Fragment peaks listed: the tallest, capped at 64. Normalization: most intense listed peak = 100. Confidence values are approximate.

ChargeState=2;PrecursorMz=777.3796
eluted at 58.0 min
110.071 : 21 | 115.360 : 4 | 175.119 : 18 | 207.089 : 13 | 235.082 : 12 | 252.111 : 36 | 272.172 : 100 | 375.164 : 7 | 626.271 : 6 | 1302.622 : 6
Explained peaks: 272.172 is y2; 252.111 is b2; 110.071 is imm(H); 175.119 is y1; 235.082 is b2-NH3; 375.164 is internal-NPY; 626.271 is b5; 1302.622 is y11
First choice: HNPYNPTFPVDPR
P(correct): 0.90
Modified residues: none | Elemental formula: C71H100N20O20 | Theoretical neutral mass: 1552.7423 Da | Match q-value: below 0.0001 | Taxon: Streptococcus pneumoniae | Measured neutral mass: 1552.745 Da

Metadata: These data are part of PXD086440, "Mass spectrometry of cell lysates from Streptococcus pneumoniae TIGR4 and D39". Organisms in this study: Streptococcus pneumoniae TIGR4 and Streptococcus pneumoniae D39. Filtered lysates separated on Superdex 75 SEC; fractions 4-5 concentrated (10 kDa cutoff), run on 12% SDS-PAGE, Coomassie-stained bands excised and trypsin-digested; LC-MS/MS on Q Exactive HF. The enzyme used for digestion was trypsin. Which instrument? Q Exactive HF.